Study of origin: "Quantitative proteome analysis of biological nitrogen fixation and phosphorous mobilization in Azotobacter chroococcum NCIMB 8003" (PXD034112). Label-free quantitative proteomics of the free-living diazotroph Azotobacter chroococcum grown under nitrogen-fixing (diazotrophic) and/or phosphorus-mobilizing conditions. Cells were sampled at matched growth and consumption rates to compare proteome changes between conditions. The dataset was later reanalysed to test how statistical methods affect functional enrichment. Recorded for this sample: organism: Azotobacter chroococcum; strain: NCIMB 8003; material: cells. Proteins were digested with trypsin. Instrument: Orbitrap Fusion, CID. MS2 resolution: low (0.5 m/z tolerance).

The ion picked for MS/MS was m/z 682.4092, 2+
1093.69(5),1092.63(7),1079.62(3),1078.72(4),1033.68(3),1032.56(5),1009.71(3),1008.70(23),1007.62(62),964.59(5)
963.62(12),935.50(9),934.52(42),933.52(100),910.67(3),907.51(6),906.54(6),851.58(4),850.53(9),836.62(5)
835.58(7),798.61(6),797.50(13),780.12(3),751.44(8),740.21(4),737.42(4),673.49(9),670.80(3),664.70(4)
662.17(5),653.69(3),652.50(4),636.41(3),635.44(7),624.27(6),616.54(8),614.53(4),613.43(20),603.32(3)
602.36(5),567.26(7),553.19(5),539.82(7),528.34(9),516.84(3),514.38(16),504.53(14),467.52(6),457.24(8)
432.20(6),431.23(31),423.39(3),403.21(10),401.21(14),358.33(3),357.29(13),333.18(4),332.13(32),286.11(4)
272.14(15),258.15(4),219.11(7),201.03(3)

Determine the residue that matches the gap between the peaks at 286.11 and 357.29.
That is a gap of 71.18, so it matches alanine (A) (residue mass 71.04).

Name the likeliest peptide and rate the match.
VGEAPIIAVIEPR
ID confidence: 99%

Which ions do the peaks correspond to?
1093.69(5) b_11 13C,1092.63(7) b_11,1079.62(3) y_10 13C,1078.72(4) y_10,1033.68(3) ?,1032.56(5) ?,1009.71(3) ?,1008.70(23) y_9 13C,1007.62(62) y_9,964.59(5) b_10 13C
963.62(12) b_10,935.50(9) ?,934.52(42) ?,933.52(100) ?,910.67(3) y_8,907.51(6) ?,906.54(6) ?,851.58(4) b_9 13C,850.53(9) b_9,836.62(5) ?
835.58(7) ?,798.61(6) y_7 13C,797.50(13) y_7,780.12(3) ?,751.44(8) b_8,740.21(4) ?,737.42(4) ?,673.49(9) precursor-H2O^2+,670.80(3) ?,664.70(4) ?
662.17(5) ?,653.69(3) ?,652.50(4) ?,636.41(3) ?,635.44(7) ?,624.27(6) ?,616.54(8) ?,614.53(4) y_5 13C,613.43(20) y_5,603.32(3) ?
602.36(5) ?,567.26(7) b_6,553.19(5) ?,539.82(7) y_10^2+,528.34(9) ?,516.84(3) ?,514.38(16) y_4,504.53(14) y_9^2+,467.52(6) ?,457.24(8) ?
432.20(6) ?,431.23(31) ?,423.39(3) ?,403.21(10) ?,401.21(14) y_3,358.33(3) b_4 13C,357.29(13) b_4,333.18(4) ?,332.13(32) ?,286.11(4) b_3
272.14(15) y_2,258.15(4) a_3,219.11(7) ?,201.03(3) ?

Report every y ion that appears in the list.
y2, y3, y4, y5, y7, y8, y9 and y10.

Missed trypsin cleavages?
Zero missed sites.

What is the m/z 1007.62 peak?
Peak at m/z 1007.62, assigned y_9: the last 9 residues (PIIAVIEPR), charge 1+.